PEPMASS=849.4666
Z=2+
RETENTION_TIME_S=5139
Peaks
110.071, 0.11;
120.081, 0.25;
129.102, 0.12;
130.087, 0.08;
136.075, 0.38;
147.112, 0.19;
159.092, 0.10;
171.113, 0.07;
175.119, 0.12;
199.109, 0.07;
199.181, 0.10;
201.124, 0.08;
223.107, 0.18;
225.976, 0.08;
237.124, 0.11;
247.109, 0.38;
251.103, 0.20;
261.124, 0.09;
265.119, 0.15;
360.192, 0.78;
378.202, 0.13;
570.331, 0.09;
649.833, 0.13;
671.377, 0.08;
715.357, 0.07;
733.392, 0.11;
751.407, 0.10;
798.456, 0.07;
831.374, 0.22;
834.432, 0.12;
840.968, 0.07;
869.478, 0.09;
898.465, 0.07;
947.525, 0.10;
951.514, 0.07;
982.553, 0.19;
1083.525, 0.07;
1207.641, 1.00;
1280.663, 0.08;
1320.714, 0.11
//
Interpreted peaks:
- y1, 147.112
- y4, 570.331
- y5, 671.377
- y6, 834.432
- y7, 947.525
- y9, 1207.641
- y10, 1320.714
- b2, 265.119
- b3, 378.202
- b6, 751.407
- y1-H2O, 129.102
- y1-NH3, 130.087
- b2-H2O, 247.109
- b3-H2O, 360.192
- b6-H2O, 733.392
- a2, 237.124
- internal-PY, 261.124
- immonium F, 120.081
- immonium Y, 136.075
Top candidate: YTLLPYLYTLFYK (99%)
Calculated monoisotopic mass: 1696.9116 Da | Precursor error: +4.1 ppm | Intensity explained: 66% | Backbone bonds with an ion: 8 of 12 | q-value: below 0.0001 | Measured neutral mass: 1696.919 Da | Order taken from the database: Y1-T2, P5-Y6, L10-Y12

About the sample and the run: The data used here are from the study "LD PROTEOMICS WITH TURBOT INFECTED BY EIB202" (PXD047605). Source species: Scophthalmus maximus. Sample details: material: liver lipid droplets; time: 48 hours post-injection; treatment: PBS injection (control). The proteins had been digested by trypsin. Spectra were recorded on Q Exactive HF using HCD fragmentation.